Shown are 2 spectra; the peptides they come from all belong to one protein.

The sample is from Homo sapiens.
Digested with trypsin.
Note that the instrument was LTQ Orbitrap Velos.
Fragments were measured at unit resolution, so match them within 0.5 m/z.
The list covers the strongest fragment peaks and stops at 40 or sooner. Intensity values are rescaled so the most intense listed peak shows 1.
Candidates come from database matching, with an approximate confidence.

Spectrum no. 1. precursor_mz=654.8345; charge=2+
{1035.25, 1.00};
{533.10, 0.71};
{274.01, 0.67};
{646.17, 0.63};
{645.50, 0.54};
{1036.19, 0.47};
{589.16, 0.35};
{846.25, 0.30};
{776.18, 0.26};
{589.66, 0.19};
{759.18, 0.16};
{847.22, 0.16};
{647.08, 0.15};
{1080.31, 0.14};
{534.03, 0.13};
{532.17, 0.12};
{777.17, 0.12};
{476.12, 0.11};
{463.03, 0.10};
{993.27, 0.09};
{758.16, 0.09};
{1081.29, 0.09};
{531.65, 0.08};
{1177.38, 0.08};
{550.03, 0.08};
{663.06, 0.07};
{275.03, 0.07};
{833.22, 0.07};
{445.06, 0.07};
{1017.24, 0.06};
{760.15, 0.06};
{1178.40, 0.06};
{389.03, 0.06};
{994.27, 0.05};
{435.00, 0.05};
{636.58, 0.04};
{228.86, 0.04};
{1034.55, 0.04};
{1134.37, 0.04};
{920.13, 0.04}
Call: MPSFSILGSDVR (confidence 0.99)
Fragment assignments: b10 1035.25, y5 533.10, y2 274.01, y6 646.17, p-H2O(2+) 645.50, b10 M+1 1036.19, y11(2+) 589.16, y8 846.25, b7 776.18, y7 759.18, y8 M+1 847.22, y6 M+1 647.08, y10 1080.31, y5 M+1 534.03, b7 M+1 777.17, y4 476.12, b4 463.03, y9 993.27, b7-H2O 758.16, y10 M+1 1081.29, y10-H2O(2+) 531.65, y11 1177.38, b5 550.03, b6 663.06, b8 833.22, b4-H2O 445.06, b10-H2O 1017.24, y7 M+1 760.15, y11 M+1 1178.40, y3 389.03, y9 M+1 994.27, a4 435.00, b2 228.86, b11 1134.37, b9 920.13

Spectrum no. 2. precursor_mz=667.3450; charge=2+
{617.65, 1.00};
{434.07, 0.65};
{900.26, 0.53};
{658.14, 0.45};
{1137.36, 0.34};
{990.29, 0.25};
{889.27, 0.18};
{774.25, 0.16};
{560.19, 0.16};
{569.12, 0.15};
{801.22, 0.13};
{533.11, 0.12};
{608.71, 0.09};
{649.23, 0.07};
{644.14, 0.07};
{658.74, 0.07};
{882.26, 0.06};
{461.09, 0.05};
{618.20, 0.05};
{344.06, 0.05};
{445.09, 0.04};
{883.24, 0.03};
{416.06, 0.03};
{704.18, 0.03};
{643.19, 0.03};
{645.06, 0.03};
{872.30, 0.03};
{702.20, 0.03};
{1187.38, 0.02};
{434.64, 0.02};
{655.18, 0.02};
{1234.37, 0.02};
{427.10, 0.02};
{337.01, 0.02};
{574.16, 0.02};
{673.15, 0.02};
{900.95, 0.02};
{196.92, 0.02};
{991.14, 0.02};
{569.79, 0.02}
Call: VPFTDLQVPSCK (confidence 0.99)
Fragment assignments: y11(2+) 617.65, y4 434.07, b8 900.26, p-H2O(2+) 658.14, y10 1137.36, y9 990.29, y8 889.27, y7 774.25, b5 560.19, y10(2+) 569.12, b7 801.22, y5 533.11, y11-H2O(2+) 608.71, y6-NH3 644.14, b8-H2O 882.26, b3 344.06, b4 445.09, y4-H2O 416.06, y6-H2O 643.19, y6-NH3 M+1 645.06, b11 1187.38, b6-H2O 655.18, y11 1234.37, b4-H2O 427.10, y3 337.01, b6 673.15, b2 196.92, y9 M+1 991.14

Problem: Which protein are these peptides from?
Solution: Apolipoprotein B-100 (APOB, P04114).